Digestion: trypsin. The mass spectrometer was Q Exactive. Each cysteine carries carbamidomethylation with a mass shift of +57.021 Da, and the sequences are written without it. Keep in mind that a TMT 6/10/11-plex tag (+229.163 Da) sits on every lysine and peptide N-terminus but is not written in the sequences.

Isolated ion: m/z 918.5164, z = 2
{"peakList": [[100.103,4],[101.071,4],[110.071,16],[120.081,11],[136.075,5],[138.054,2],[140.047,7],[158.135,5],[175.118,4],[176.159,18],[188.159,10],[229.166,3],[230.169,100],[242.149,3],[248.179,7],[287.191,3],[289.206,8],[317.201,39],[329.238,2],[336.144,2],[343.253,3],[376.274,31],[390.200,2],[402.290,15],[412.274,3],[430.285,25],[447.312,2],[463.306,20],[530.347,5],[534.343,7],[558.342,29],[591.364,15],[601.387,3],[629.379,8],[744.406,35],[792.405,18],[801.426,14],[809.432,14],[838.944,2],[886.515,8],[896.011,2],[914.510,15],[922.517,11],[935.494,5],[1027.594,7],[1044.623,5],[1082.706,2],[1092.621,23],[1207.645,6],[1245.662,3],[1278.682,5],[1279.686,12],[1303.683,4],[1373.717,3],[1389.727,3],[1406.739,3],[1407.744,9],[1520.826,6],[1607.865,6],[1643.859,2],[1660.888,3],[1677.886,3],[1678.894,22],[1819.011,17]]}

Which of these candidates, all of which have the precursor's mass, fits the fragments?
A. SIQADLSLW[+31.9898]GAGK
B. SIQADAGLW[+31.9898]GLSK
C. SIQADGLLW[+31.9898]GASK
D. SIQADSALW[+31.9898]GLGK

C = SIQADGLLW[+31.9898]GASK. Matches among the b and y ions: 10 for A, 12 for B, 20 for C and 10 for D.

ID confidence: 90%
Interpreted peaks: imm. Q 101.071, cleaved tag 230.169, internal IQ 242.149, a1+ 289.206, b1+ 317.201, y1+ 376.274, a2+ 402.290, b2-H2O+ 412.274, b2+ 430.285, y2+ 463.306, a3+ 530.347, y3+ 534.343, b3+ 558.342, y4+ 591.364, a4+ 601.387, b4+ 629.379, b5+ 744.406, y5-NH3+ 792.405, b6+ 801.426, y5+ 809.432, a7+ 886.515, b7+ 914.510, y6+ 922.517, b8+ 1027.594, y8+ 1092.621, y9+ 1207.645, b9+ 1245.662, y10+ 1278.682, b11+ 1373.717, y11-NH3+ 1389.727, y11+ 1406.739